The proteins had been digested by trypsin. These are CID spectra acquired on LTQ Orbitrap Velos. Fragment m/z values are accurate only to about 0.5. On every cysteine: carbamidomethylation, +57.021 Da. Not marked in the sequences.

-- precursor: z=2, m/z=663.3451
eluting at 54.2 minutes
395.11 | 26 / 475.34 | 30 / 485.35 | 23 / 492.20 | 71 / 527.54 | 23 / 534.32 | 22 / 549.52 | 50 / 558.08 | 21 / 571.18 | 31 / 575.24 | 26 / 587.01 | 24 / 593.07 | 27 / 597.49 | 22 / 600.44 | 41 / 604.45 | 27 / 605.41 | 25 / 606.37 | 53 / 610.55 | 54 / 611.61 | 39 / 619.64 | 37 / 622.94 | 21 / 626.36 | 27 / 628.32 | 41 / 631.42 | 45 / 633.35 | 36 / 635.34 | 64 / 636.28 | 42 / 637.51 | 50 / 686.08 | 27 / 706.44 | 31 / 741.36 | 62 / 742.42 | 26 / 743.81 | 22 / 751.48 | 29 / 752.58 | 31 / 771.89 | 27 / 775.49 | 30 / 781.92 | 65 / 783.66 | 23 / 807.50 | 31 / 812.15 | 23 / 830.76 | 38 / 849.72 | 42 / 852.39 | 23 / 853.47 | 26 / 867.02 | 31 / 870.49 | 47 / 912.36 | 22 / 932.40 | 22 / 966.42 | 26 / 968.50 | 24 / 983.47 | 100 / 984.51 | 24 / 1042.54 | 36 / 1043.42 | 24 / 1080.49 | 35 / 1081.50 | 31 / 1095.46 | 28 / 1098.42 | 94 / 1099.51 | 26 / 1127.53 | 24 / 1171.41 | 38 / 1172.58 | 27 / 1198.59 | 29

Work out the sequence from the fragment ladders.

Precursor: m/z 663.3451; charge: 2+; neutral mass: 1324.676 Da.

y series | from C-terminus | start H2O + H+ (19.018):
y? 575.24: +556.22 = unidentified residues
y? 741.36: +166.12 = unidentified residues
y? 870.49: +129.13 = E
y? 983.47: +112.98 = L/I
y? 1098.42: +114.95 = D
What is left from the last y ion to MH+: 227.26 = a gap, perhaps A + R, or K/Q + V, or L/I + N

b series, read from the N-terminus, beginning at a proton (1.007):
b? 751.48: +750.47 = unidentified residues
b? 1042.54: +291.06 = a gap, perhaps C(+57.02) + M, or K/Q + Y
b? 1171.41: +128.87 = E
The whole peptide (MH+ - H2O) lies 136.26 above the last b ion, matching unidentified residues

From these steps alone: <gap 227.26>DLE<gap 166.12><gap 291.06>E<gap 136.26>. Leu and Ile weigh the same, so both are written L.

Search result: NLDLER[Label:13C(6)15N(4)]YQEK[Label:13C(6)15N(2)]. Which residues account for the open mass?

The gap of 227.26 is NL, calculated 227.127.
The gap of 166.12 is R[Label:13C(6)15N(4)], calculated 166.109.
The gap of 291.06 is YQ, calculated 291.122.
The gap of 136.26 is K[Label:13C(6)15N(2)], calculated 136.109.
Whole peptide: calculated 1324.674 Da, measured 1324.676.

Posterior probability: 0.99
Assignments:
983.47 y7
1098.42 y8
492.20 y7++
741.36 y5
606.37 y9++
870.49 y6
1171.41 b9
1042.54 b8
751.48 b6
1172.58 b9 iso1
966.42 y7-NH3
395.11 y3-NH3
1099.51 y8 iso1
742.42 y5 iso1
575.24 y4
853.47 y6-NH3
984.51 y7 iso1
1043.42 b8 iso1
852.39 y6-H2O